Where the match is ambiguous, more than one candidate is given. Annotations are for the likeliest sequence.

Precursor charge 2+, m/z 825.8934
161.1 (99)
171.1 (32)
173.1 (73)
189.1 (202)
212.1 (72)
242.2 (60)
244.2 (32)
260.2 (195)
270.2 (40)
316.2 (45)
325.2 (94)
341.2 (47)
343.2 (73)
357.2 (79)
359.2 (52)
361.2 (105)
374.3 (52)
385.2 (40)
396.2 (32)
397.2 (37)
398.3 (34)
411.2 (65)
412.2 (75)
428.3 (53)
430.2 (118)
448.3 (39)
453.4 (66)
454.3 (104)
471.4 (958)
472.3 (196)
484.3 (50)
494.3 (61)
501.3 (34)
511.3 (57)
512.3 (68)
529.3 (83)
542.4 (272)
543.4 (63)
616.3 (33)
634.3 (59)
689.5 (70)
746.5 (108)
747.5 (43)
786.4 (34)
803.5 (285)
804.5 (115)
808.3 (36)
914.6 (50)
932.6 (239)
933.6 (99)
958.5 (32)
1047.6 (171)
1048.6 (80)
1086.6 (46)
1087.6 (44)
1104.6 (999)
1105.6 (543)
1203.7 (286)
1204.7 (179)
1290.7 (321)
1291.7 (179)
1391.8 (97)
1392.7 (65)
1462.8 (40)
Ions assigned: 374.3: y3 +NLK | 471.4: y4 +P | 542.4: y5 +A | 689.5: y6 +F | 746.5: y7 +G | 803.5: y8 +G | 932.6: y9 +E | 1047.6: y10 +D | 1104.6: y11 +G | 1203.7: y12 +V | 1290.7: y13 +S | 1391.8: y14 +T | 1462.8: y15 +A | 189.1: b2 +GM | 361.2: b4 +AT | 448.3: b5 +S | 357.2: y3-NH3 | 453.4: y4-H2O | 454.3: y4-NH3 | 786.4: y8-NH3 | 914.6: y9-H2O | 1086.6: y11-H2O | 171.1: b2-H2O | 343.2: b4-H2O | 430.2: b5-H2O | 529.3: b6-H2O | 161.1: a2 | 260.2: b3 or y2 | 472.3: y4 isotope | 543.4: y5 isotope | 747.5: y7 isotope | 804.5: y8 isotope | 933.6: y9 isotope | 1048.6: y10 isotope | 1105.6: y11 isotope | 1204.7: y12 isotope | 1291.7: y13 isotope | 1392.7: y14 isotope
Sequences that fit:
1) GMATSVGDEGGFAPNLK, probability 0.99
Molecular formula: C70H111N19O25S
Bonds covered: 13 of 16
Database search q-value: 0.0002

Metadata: An anaerobic enrichment culture dominated by Acetobacterium wieringae (with a minor Comamonas sp.) was grown on H2/bicarbonate with or without isoprene to find proteins involved in isoprene reduction to methylbutene. Label-free comparative metaproteomics of replicate cultures from both conditions was combined with metagenome-assembled genomes. Digestion of the proteins employed trypsin. Setup: Orbitrap Fusion Lumos, HCD. Fragment m/z values are accurate only to about 0.5.